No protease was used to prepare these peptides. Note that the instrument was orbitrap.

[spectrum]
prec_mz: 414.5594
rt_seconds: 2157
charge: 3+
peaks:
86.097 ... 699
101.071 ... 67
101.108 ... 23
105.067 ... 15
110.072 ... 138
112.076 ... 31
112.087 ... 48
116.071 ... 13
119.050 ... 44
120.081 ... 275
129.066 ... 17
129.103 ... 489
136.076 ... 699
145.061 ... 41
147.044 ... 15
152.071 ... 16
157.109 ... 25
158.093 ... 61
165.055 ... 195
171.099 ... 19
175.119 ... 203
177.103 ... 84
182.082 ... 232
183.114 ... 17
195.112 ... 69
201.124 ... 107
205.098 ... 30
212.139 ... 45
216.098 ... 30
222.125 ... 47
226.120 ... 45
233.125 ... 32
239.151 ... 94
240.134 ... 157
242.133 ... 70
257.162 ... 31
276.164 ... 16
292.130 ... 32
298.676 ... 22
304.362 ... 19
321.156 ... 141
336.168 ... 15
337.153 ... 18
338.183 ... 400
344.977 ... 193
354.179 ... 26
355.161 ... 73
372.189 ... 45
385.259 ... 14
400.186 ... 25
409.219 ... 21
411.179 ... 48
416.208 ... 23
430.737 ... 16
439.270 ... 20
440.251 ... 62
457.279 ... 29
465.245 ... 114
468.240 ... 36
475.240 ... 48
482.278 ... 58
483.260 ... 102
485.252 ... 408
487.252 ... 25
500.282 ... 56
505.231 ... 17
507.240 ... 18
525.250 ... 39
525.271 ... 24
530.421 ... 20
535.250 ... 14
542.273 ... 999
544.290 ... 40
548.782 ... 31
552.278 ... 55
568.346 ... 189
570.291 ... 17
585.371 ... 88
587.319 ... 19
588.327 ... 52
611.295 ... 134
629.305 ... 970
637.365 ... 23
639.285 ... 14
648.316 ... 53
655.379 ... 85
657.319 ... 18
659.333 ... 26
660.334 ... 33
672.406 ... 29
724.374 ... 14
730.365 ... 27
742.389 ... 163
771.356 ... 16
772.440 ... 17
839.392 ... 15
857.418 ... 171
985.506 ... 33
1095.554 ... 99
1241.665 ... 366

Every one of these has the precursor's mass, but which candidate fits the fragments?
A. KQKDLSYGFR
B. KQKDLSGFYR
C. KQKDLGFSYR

(B)
Matched b and y ions stand at 9 for A, 11 for B and 9 for C.

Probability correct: 99%
Fragment ions: 175.12: y1, 338.18: y2, 485.25: y3, 542.27: y4, 629.31: y5, 742.39: y6, 857.42: y7, 985.51: y8, 257.16: b2, 385.26: b3, 500.28: b4, 157.11: y1-H2O, 158.09: y1-NH3, 321.16: y2-NH3, 525.25: y4-NH3, 611.30: y5-H2O, 724.37: y6-H2O, 1095.55: y9-H2O, 239.15: b2-H2O, 240.13: b2-NH3, 482.28: b4-H2O, 483.26: b4-NH3, 242.13: b4-NH3²⁺, 298.68: b5-NH3²⁺, 525.27: b9-H2O²⁺, 101.11: a1, 1241.67: prec, 145.06: int SG, 177.10: int GF-CO, 183.11: int LS-H2O, 201.12: int LS, 205.10: int GF, 292.13: int SGF, 372.19: int QKD, 86.10: Imm-L/I, 101.07: Imm-Q, 112.09: Imm-R-NH3, 120.08: Imm-F, 136.08: Imm-Y